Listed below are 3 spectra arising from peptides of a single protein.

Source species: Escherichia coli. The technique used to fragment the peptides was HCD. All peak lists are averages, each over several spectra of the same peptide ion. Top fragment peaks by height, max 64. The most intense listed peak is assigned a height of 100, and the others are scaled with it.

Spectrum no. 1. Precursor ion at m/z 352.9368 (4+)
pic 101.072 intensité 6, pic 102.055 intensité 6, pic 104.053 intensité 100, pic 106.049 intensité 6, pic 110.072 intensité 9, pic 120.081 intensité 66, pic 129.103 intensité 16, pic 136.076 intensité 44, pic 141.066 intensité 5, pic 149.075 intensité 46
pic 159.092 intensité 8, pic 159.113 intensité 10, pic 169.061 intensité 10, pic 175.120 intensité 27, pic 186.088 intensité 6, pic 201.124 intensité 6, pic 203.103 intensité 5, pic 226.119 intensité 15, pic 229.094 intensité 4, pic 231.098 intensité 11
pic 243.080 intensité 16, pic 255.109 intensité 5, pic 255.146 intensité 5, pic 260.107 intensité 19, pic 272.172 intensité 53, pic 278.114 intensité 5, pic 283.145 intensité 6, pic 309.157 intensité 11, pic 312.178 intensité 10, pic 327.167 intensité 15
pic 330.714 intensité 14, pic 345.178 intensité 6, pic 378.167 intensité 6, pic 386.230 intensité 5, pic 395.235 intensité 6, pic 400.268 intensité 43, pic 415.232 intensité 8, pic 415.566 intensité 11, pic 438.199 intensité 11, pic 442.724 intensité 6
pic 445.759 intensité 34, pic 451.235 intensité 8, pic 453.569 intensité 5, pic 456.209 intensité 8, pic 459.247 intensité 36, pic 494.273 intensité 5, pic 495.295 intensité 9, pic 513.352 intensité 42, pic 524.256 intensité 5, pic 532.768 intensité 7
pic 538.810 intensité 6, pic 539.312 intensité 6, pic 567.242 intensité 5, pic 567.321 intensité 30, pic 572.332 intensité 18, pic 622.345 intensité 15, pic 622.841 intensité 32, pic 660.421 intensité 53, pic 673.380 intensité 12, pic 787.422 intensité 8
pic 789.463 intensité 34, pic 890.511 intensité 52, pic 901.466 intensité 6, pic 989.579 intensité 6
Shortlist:
1. M[Oxidation]QGSVTEFLKPR: 99%
Ions assigned: immonium Q 101.07, immonium E 102.06, immonium M 104.05, immonium F 120.08, y1 175.12, int QG 186.09, int VT 201.12, int TE-CO 203.10, int TE 231.10, y2-NH3 255.15, y2 272.17, y5++ 330.71, int GSVT 345.18, int TEF 378.17, y6-H2O++ 386.23, y6++ 395.24, y3 400.27, y7++ 445.76, y8++ 495.30, y4 513.35, y9++ 538.81, y9++ isotope 539.31, y10++ 567.32, y11-H2O++ 622.35, y11-NH3++ 622.84, y5 660.42, y6 789.46, y7 890.51, y8 989.58

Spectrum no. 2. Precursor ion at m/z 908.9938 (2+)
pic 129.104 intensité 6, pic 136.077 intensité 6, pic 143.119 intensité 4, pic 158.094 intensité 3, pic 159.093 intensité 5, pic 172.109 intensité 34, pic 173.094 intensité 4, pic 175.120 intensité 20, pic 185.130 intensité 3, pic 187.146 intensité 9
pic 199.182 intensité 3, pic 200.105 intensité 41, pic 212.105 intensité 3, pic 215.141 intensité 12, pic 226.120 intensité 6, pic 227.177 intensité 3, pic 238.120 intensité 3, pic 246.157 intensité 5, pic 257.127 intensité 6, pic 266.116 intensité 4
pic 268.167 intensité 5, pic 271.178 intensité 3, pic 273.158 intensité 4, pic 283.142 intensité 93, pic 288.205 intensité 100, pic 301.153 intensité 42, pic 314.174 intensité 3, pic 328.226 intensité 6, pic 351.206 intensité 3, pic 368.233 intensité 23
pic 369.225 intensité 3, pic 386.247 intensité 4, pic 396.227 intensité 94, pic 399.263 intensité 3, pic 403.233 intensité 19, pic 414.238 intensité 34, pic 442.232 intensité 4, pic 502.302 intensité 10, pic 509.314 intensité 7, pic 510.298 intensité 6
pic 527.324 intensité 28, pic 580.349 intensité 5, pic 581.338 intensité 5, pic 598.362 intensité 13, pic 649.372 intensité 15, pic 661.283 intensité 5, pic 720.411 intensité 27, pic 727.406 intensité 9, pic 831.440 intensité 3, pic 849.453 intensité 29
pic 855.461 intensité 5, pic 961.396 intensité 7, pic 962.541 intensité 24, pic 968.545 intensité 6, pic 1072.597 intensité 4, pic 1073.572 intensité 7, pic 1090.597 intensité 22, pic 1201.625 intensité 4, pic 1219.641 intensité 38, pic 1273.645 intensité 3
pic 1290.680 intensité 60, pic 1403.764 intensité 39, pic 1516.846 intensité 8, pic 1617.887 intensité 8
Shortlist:
1. [Carbamidomethyl]-AATILAEQLEAFVDLR: 99%
Ions assigned: y1-NH3 158.09, a2 172.11, int AT 173.09, y1 175.12, int LA 185.13, int TI-CO 187.15, int IL-CO 199.18, b2 200.11, int TI 215.14, int IL 227.18, y2-NH3 271.18, a3 273.16, b3-H2O 283.14, y2 288.21, b3 301.15, int LAE 314.17, int TIL 328.23, a4 386.25, b4-H2O 396.23, int ATIL 399.26, y3 403.23, b4 414.24, int LAEQ 442.23, y4 502.30, b5-H2O 509.31, b5 527.32, b6-H2O 580.35, b6 598.36, y5 649.37, y6 720.41, b7 727.41, y7-H2O 831.44, y7 849.45, b8 855.46, y8 962.54, b9 968.55, y9-H2O 1072.60, y9-NH3 1073.57, y9 1090.60, y10-H2O 1201.63, y10 1219.64, y11-NH3 1273.65, y11 1290.68, y12 1403.76, y13 1516.85, y14 1617.89

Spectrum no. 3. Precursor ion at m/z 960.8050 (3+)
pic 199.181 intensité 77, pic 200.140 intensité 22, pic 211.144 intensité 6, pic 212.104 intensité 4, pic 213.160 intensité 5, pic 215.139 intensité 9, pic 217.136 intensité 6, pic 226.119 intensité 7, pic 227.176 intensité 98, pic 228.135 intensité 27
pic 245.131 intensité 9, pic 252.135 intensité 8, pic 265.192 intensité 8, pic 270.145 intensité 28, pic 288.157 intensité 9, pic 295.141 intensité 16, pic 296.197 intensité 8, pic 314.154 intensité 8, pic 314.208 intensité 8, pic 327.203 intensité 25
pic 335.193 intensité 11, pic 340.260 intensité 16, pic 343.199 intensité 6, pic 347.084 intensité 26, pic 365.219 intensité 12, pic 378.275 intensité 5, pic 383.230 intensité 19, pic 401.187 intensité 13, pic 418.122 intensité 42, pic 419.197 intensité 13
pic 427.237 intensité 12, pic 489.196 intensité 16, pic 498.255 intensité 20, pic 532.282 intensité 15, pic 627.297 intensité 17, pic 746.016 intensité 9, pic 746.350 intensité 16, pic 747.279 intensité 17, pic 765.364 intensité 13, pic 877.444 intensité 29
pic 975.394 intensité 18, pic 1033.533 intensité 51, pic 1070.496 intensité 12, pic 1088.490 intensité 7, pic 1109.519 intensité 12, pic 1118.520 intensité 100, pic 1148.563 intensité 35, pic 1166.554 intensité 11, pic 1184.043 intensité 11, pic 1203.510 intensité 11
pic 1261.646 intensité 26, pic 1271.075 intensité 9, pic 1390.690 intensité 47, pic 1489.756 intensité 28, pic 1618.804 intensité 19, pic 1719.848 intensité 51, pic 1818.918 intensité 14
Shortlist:
1. ILLSSMP[Dioxidation]GC[Carbamidomethyl]AVTEVEIDGVLHEYSTK: 99%
Ions assigned: a2 199.18, int VL 213.16, b2 227.18, int LSS-H2O 270.15, int LSS 288.16, int LLS-H2O 296.20, y5++ 314.15, int LLS 314.21, y3 335.19, b3 340.26, int LSSM 419.20, y4 498.26, y5 627.30, y6-H2O 746.35, y7 877.44, y9 1033.53, y20-H2O++ 1109.52, y20++ 1118.52, y10 1148.56, y21++ 1184.04, y11 1261.65, y23++ 1271.08, y12 1390.69, y13 1489.76, y14 1618.80, y15 1719.85, y16 1818.92

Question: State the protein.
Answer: DNA-directed RNA polymerase subunit alpha (rpoA, P0A7Z4).

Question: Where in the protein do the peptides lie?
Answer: MQGSVTEFLKPR (1-12), ILLSSMPGCAVTEVEIDGVLHEYSTK (46-71), AATILAEQLEAFVDLR (220-235).

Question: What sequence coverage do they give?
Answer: Coverage = 54/329 residues = 16%.